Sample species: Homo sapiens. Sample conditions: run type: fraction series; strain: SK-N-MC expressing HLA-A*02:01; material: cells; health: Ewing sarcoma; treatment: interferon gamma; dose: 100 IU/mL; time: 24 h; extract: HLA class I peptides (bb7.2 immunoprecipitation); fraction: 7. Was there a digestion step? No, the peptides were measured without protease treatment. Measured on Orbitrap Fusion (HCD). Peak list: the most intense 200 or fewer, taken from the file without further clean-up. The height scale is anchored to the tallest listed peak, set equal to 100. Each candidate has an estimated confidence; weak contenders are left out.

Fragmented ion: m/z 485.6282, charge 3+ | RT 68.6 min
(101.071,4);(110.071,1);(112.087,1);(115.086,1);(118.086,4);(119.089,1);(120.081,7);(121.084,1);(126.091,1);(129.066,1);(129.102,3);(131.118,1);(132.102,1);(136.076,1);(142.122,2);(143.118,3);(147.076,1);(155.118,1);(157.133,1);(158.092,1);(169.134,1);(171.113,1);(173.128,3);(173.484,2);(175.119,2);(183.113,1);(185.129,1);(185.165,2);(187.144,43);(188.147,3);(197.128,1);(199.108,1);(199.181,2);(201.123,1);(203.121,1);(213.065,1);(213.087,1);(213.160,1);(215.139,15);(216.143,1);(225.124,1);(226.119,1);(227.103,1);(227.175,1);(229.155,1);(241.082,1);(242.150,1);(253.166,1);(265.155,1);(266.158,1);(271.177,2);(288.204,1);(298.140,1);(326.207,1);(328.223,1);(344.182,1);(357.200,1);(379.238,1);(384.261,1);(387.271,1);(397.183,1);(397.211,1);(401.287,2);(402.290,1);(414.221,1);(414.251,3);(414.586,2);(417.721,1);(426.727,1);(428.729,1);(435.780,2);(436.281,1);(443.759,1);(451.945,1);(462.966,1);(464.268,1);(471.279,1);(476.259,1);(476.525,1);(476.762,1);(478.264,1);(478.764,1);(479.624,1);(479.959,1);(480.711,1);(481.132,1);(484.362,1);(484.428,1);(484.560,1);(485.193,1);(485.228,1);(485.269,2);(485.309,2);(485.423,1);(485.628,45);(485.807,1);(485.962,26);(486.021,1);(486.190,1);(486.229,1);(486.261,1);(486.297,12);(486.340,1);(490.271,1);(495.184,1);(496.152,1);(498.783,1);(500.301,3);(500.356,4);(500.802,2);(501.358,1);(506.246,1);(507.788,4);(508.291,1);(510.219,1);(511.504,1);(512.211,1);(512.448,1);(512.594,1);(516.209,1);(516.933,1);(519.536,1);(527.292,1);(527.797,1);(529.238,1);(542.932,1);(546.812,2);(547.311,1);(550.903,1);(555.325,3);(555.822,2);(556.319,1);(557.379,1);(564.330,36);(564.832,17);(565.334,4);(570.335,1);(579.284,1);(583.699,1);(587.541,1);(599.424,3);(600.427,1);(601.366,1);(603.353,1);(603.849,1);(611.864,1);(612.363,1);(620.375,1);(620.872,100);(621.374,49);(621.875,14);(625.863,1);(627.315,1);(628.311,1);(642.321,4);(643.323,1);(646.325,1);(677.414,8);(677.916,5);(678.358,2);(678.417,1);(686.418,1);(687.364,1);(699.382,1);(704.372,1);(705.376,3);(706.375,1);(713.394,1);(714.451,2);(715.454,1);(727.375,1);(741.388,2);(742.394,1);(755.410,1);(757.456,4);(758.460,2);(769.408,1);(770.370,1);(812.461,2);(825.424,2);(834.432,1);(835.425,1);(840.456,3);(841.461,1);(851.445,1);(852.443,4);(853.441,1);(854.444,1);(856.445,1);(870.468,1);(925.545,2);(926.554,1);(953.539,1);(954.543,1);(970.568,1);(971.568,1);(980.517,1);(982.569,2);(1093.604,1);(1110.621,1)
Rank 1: TLIQERDVVIRL (firm, 99%)
Modifications: none; Theoretical neutral mass: 1453.8617 Da; Precursor mass error: +0.8 ppm; Explained intensity: 72%; Bonds covered: 11 of 11; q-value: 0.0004; Protein match: SWI/SNF-related matrix-associated actin-dependent regulator of chromatin subfamily A containing DEAD/H box 1 (SMARCAD1, Q9H4L7); Residues: 447-458
Labelled peaks: immonium Q 101.071; immonium R-NH3 112.087; y1 132.102; internal VI-CO 185.165; a2 187.144; a2 M+1 188.147; b2-H2O 197.128; internal LI-CO 199.181; internal VI 213.160; b2 215.139; b2 M+1 216.143; internal LI 227.175; internal IQ 242.150; y2-NH3 271.177; y2 288.204; b3 328.223; y3-NH3 384.261; y3 401.287; y3 M+1 402.290; y10+++ 414.251; y10+++ M+1 414.586; b7++ 428.729; y7++ 435.780; y7++ M+1 436.281; y11+++ 451.945; b8++ 478.264; b8++ M+1 478.764; precursor-H2O+++ 479.624; precursor-H2O+++ M+1 479.959; precursor+++ 485.628; precursor+++ M+1 485.962; y8++ 500.301; y4 500.356; y8++ M+1 500.802; y4 M+1 501.358; internal IQER 527.292; internal QERD 529.238; y9-H2O++ 555.325; y9-H2O++ M+1 555.822; y9-H2O++ M+2 556.319; y9++ 564.330; y9++ M+1 564.832; y9++ M+2 565.334; y5 599.424; y5 M+1 600.427; y10-H2O++ 611.864; y10-H2O++ M+1 612.363; y10++ 620.872; y10++ M+1 621.374; y10++ M+2 621.875; y11++ 677.414; y11++ M+1 677.916; y11++ M+2 678.417; y6 714.451; y6 M+1 715.454; b7 856.445; y8-NH3 982.569; y9-NH3 1110.621